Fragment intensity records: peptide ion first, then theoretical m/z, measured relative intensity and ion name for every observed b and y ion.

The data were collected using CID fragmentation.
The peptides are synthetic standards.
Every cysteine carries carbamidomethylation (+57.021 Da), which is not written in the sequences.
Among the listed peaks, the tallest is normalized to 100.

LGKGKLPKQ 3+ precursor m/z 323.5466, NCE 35
* 147.076 (rel. 7) [y(1)]
* 186.616 (rel. 20) [y(3)²⁺]
* 242.666 (rel. 40) [b(5)²⁺]
* 299.208 (rel. 67) [b(3)]
* 307.205 (rel. 33) [y(5)²⁺]
* 372.224 (rel. 73) [y(3)]
* 399.763 (rel. 13) [y(7)²⁺]
* 411.782 (rel. 40) [b(8)²⁺]
* 428.274 (rel. 100) [y(8)²⁺]
* 484.324 (rel. 33) [b(5)]
* 485.308 (rel. 20) [y(4)]

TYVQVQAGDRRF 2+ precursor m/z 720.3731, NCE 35
* 265.118 (rel. 16) [b(2)]
* 322.187 (rel. 14) [y(2)]
* 364.187 (rel. 10) [b(3)]
* 474.754 (rel. 6) [y(8)²⁺]
* 478.288 (rel. 100) [y(3)]
* 492.245 (rel. 10) [b(4)]
* 538.783 (rel. 4) [y(9)²⁺]
* 559.783 (rel. 2) [b(10)²⁺]
* 588.318 (rel. 10) [y(10)²⁺]
* 591.314 (rel. 18) [b(5)]
* 593.315 (rel. 6) [y(4)]
* 637.834 (rel. 18) [b(11)²⁺]
* 650.337 (rel. 4) [y(5)]
* 790.409 (rel. 10) [b(7)]
* 962.458 (rel. 35) [b(9)]
* 1076.560 (rel. 2) [y(9)]
* 1118.559 (rel. 8) [b(10)]

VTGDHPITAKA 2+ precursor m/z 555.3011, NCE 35
* 201.123 (rel. 14) [b(2)]
* 218.150 (rel. 14) [y(2)]
* 289.187 (rel. 5) [y(3)]
* 360.687 (rel. 19) [b(7)²⁺]
* 369.219 (rel. 9) [y(7)²⁺]
* 373.172 (rel. 14) [b(4)]
* 390.235 (rel. 19) [y(4)]
* 411.211 (rel. 5) [b(8)²⁺]
* 426.732 (rel. 9) [y(8)²⁺]
* 446.730 (rel. 9) [b(9)²⁺]
* 455.243 (rel. 35) [y(9)²⁺]
* 503.319 (rel. 14) [y(5)]
* 505.767 (rel. 79) [y(10)²⁺]
* 510.231 (rel. 100) [b(5)]
* 600.372 (rel. 42) [y(6)]
* 607.283 (rel. 2) [b(6)]
* 720.367 (rel. 23) [b(7)]
* 737.430 (rel. 30) [y(7)]
* 821.415 (rel. 19) [b(8)]
* 852.457 (rel. 40) [y(8)]
* 892.452 (rel. 79) [b(9)]
* 909.479 (rel. 35) [y(9)]

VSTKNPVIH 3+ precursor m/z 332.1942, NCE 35
* 156.077 (rel. 25) [y(1)]
* 184.618 (rel. 3) [y(3)²⁺]
* 187.108 (rel. 21) [b(2)]
* 208.629 (rel. 3) [b(4)²⁺]
* 233.145 (rel. 27) [y(4)²⁺]
* 265.650 (rel. 6) [b(5)²⁺]
* 269.161 (rel. 12) [y(2)]
* 288.155 (rel. 1) [b(3)]
* 290.166 (rel. 4) [y(5)²⁺]
* 314.177 (rel. 15) [b(6)²⁺]
* 354.214 (rel. 4) [y(6)²⁺]
* 363.711 (rel. 4) [b(7)²⁺]
* 368.229 (rel. 4) [y(3)]
* 404.737 (rel. 81) [y(7)²⁺]
* 416.250 (rel. 4) [b(4)]
* 420.253 (rel. 10) [b(8)²⁺]
* 448.253 (rel. 100) [y(8)²⁺]
* 465.282 (rel. 7) [y(4)]
* 530.293 (rel. 6) [b(5)]
* 579.325 (rel. 1) [y(5)]

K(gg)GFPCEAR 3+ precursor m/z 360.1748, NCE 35
* 175.119 (rel. 2) [y(1)]
* 224.121 (rel. 3) [b(3)²⁺]
* 246.156 (rel. 16) [y(2)]
* 272.648 (rel. 4) [b(4)²⁺]
* 300.167 (rel. 10) [b(2)]
* 316.645 (rel. 100) [y(5)²⁺]
* 352.663 (rel. 12) [b(5)²⁺]
* 375.199 (rel. 35) [y(3)]
* 390.179 (rel. 4) [y(6)²⁺]
* 417.184 (rel. 11) [b(6)²⁺]
* 447.235 (rel. 41) [b(3)]
* 452.703 (rel. 2) [b(7)²⁺]
* 535.229 (rel. 6) [y(4)]
* 544.288 (rel. 2) [b(4)]
* 632.282 (rel. 11) [y(5)]

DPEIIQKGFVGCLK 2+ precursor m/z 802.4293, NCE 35
* 342.130 (rel. 5) [b(3)]
* 455.214 (rel. 4) [b(4)]
* 477.249 (rel. 5) [y(4)]
* 568.298 (rel. 3) [b(5)]
* 576.317 (rel. 2) [y(5)]
* 631.868 (rel. 8) [y(11)²⁺]
* 696.356 (rel. 6) [b(6)]
* 723.386 (rel. 2) [y(6)]
* 744.916 (rel. 100) [y(13)²⁺]
* 780.407 (rel. 21) [y(7)]
* 908.502 (rel. 7) [y(8)]
* 1028.541 (rel. 1) [b(9)]
* 1036.561 (rel. 6) [y(9)]
* 1127.609 (rel. 2) [b(10)]
* 1149.645 (rel. 9) [y(10)]
* 1262.729 (rel. 2) [y(11)]

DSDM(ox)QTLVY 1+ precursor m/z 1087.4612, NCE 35
* 593.187 (rel. 4) [b(5)]
* 694.235 (rel. 4) [b(6)]
* 807.319 (rel. 31) [b(7)]
* 906.387 (rel. 100) [b(8)]

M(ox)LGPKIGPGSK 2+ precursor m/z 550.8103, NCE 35
* 261.127 (rel. 23) [b(2)]
* 318.148 (rel. 15) [b(3)]
* 388.219 (rel. 23) [y(4)]
* 392.240 (rel. 8) [y(8)²⁺]
* 420.751 (rel. 77) [y(9)²⁺]
* 434.241 (rel. 15) [b(9)²⁺]
* 445.241 (rel. 54) [y(5)]
* 477.758 (rel. 23) [b(10)²⁺]
* 543.296 (rel. 8) [b(5)]
* 558.325 (rel. 15) [y(6)]
* 656.380 (rel. 15) [b(6)]
* 713.401 (rel. 15) [b(7)]
* 783.472 (rel. 69) [y(8)]
* 840.494 (rel. 100) [y(9)]
* 953.578 (rel. 8) [y(10)]
* 954.508 (rel. 23) [b(10)]

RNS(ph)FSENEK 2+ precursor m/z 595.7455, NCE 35
* 271.151 (rel. 52) [b(2)]
* 276.155 (rel. 15) [y(2)]
* 336.629 (rel. 6) [b(5)²⁺]
* 377.174 (rel. 4) [y(6)²⁺]
* 390.198 (rel. 76) [y(3)]
* 401.150 (rel. 5) [b(6)²⁺]
* 438.150 (rel. 8) [b(3)]
* 458.171 (rel. 2) [b(7)²⁺]
* 460.673 (rel. 21) [y(7)²⁺]
* 517.695 (rel. 40) [y(8)²⁺]
* 519.241 (rel. 41) [y(4)]
* 522.693 (rel. 60) [b(8)²⁺]
* 585.218 (rel. 21) [b(4)]
* 606.273 (rel. 45) [y(5)]
* 672.250 (rel. 13) [b(5)]
* 753.341 (rel. 100) [y(6)]
* 801.293 (rel. 65) [b(6)]
* 915.336 (rel. 21) [b(7)]
* 920.340 (rel. 36) [y(7)]
* 1034.383 (rel. 9) [y(8)]
* 1044.378 (rel. 50) [b(8)]

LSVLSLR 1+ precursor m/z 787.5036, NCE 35
* 288.203 (rel. 52) [y(2)]
* 300.192 (rel. 85) [b(3)]
* 375.235 (rel. 70) [y(3)]
* 413.276 (rel. 30) [b(4)]
* 488.319 (rel. 52) [y(4)]
* 500.308 (rel. 59) [b(5)]
* 587.388 (rel. 100) [y(5)]
* 613.392 (rel. 48) [b(6)]
* 674.420 (rel. 59) [y(6)]